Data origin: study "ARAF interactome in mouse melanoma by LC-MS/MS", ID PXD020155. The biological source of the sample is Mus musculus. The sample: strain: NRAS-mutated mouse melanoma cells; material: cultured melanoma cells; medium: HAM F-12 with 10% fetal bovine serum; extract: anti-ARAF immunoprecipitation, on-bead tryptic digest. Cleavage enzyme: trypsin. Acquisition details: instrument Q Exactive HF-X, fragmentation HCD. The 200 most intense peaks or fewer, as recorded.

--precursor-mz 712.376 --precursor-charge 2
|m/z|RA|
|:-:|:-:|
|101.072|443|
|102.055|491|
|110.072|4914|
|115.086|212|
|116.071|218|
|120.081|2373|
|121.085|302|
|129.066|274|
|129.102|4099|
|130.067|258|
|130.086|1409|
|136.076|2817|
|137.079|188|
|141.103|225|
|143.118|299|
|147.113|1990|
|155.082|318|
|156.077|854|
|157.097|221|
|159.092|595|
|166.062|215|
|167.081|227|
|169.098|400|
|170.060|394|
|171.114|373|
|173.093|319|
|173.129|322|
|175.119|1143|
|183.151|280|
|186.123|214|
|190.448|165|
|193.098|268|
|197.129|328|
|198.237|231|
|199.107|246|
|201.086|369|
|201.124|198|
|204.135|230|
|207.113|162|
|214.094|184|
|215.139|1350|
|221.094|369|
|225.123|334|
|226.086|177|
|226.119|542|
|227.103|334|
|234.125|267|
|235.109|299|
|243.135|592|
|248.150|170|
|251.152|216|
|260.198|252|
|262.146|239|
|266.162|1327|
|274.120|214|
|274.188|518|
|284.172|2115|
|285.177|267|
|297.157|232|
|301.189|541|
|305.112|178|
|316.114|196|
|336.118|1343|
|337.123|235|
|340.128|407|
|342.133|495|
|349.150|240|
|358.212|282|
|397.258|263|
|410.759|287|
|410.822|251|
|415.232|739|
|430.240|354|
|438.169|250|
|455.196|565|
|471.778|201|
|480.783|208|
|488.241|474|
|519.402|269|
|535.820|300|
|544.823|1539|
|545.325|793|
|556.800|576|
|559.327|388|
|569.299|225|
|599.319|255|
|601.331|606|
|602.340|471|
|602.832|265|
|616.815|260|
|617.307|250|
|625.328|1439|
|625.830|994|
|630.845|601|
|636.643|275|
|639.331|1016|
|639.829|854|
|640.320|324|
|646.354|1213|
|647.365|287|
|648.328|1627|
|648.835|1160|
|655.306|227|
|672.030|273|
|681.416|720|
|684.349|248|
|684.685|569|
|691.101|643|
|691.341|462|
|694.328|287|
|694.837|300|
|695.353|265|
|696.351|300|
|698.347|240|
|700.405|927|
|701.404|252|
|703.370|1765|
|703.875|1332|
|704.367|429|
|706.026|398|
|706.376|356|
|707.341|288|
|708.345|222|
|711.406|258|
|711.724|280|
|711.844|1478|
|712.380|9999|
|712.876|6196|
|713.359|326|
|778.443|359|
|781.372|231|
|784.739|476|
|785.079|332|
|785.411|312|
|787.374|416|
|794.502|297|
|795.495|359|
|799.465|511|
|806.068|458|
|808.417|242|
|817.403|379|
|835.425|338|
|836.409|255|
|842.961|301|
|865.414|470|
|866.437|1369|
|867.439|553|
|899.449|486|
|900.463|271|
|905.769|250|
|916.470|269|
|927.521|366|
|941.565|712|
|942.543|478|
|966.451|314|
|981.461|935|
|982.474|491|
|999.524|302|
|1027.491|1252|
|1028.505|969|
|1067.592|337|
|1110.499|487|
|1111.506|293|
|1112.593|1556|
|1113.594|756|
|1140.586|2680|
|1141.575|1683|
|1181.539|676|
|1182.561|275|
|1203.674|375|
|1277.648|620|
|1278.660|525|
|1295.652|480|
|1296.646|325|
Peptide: YGDFFIRQIHK (confident)
Formula: C68H98N18O16 | Calculated mass: 1422.7408 Da | Matched intensity: 50% | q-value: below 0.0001 | Neutral mass: 1422.737 Da
Peak identities: 712.38 precursor++, 712.88 precursor++ iso1, 110.07 immonium H, 129.10 y(1)-H2O, 136.08 immonium Y, 1140.59 b(9), 120.08 immonium F, 284.17 y(2), 147.11 y(1), 703.37 precursor-H2O++, 1112.59 a(9), 544.82 y(8)++, 130.09 y(1)-NH3, 336.12 b(3), 703.88 precursor-H2O++ iso1, 266.16 y(2)-H2O, 1027.49 b(8), 639.33 b(10)++, 639.83 b(10)++ iso1, 545.33 y(8)++ iso1, 1113.59 a(9) iso1, 681.42 y(5), 941.57 y(7), 1277.65 b(10), 630.85 y(10)++, 1278.66 b(10) iso1, 899.45 b(7), 101.07 immonium Q, 1203.67 y(9), 221.09 b(2), 121.09 immonium F iso1, 794.50 y(6), 193.10 a(2), 285.18 y(2) iso1, 397.26 y(3), 337.12 b(3) iso1, 137.08 immonium Y iso1
Looks chimeric with: ELAEDGYSGVEVR, charge 2, m/z 712.34; its peaks: 175.12 y(1), 243.14 b(2), 274.19 y(2), 646.35 y(6), 866.44 y(8), 981.46 y(9), 1181.54 y(11)